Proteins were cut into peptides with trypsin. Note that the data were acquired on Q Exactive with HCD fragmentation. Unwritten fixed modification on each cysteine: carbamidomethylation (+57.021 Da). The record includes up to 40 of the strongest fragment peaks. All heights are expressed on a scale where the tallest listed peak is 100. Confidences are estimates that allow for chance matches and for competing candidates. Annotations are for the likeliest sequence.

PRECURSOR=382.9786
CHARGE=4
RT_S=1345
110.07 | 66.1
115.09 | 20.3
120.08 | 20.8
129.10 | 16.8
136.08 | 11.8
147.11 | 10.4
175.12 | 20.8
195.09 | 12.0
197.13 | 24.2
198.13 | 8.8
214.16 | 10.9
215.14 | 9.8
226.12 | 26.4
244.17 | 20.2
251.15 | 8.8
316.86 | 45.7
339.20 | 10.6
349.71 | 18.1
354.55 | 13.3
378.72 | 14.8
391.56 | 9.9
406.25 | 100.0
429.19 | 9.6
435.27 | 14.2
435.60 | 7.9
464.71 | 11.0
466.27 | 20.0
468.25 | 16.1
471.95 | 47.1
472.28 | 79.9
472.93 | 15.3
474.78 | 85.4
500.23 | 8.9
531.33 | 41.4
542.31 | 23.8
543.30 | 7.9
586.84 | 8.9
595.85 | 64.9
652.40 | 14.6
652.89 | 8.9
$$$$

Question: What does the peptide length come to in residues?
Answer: The peptide is 13 residues long.

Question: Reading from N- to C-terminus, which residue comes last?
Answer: The residue is arginine (R).

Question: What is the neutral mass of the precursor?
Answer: 1527.885 Da, which is the difference m/z − 1.00728 multiplied by 4.

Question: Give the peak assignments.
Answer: y(1) +R (175.12); y(5) (542.31); y(6)^2+ +R (349.71); y(7)^2+ +L (406.25); y(8)^2+ +H (474.78); y(8)^3+ (316.86); y(9)^2+ +L (531.33); y(9)^3+ (354.55); y(10)^2+ +E (595.85); y(11)^2+ +L (652.40); y(11)^3+ (435.27); b(2) +PQ (226.12); b(3) +L (339.20); b(4) +E (468.25); y(8)-17^2+ (466.27); y(10)-18^2+ (586.84); a(2) (198.13); parent-17^4+ (378.72); internal LH (251.15); Imm-H (110.07)

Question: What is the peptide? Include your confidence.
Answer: PQLELHLRPQAAR, secure

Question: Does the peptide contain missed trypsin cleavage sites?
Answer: There are none.

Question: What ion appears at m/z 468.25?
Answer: It is b(4) at m/z 468.25: the first 4 residues (PQLE), charge 1+.

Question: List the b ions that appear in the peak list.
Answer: b2, b3 and b4.

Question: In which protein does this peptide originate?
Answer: Growth/differentiation factor 15 (GDF15, Q99988), residues 178 to 190.